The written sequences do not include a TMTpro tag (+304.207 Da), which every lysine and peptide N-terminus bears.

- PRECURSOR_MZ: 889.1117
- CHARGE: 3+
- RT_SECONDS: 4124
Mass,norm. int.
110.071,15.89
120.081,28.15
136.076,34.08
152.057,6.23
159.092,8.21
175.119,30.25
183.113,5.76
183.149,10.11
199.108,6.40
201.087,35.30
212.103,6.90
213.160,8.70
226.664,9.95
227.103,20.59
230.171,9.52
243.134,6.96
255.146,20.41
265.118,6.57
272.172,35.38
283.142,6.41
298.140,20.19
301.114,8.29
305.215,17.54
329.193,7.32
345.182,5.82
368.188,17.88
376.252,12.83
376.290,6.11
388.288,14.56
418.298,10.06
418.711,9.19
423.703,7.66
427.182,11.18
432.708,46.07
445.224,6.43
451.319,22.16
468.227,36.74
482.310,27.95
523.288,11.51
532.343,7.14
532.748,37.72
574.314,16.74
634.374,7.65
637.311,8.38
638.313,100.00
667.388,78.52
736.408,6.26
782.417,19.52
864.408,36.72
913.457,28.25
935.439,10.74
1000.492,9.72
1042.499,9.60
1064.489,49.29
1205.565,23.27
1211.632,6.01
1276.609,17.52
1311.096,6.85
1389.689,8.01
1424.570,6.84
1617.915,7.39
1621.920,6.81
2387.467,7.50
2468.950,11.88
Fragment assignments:
  175.12 y1+
  272.17 y2+
  482.31 y4+
  667.39 y6+
  782.42 y7+
  913.46 y8+
  1042.50 y9+
  1205.57 y10+
  1276.61 y11+
  1389.69 y12+
  376.25 b1+
  523.29 b2+
  638.31 b3+
  864.41 b5+
  935.44 b6+
  1064.49 b7+
  255.15 y2-NH3+
  574.31 b3-CH4SO+
  1000.49 b7-CH4SO+
  199.11 internal PE-CO
  201.09 internal EA
  213.16 internal VL
  227.10 internal PE
  283.14 internal GQP
  298.14 internal PEA
  301.11 internal N[Deamidated]GQ
  427.18 internal PEAE
  136.08 Imm-Y
  305.22 tag ion
Best hit: AM[Oxidation]DPEAEVLLAYEMN[Deamidated]GQPLPR [almost certain, 99%]
Modifications: oxidation on M2 and deamidation on N15 | Error: +1.2 ppm | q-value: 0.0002 | From protein: Sulfite oxidase, mitochondrial (SUOX, P51687) | Protein positions: 339-359 | Taxon: Homo sapiens | Observed mass: 2664.313 Da | Residues whose order the peaks leave open: P4-E5, V8-L9, G16-Q17, P18-L19

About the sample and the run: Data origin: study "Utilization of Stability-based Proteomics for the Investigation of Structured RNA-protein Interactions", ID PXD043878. The specimen is from Homo sapiens. Conditions of this sample: strain: LNCaP; material: nuclear lysate. Proteins were digested with trypsin. Mass spectrometer Orbitrap Exploris 480, fragmentation HCD.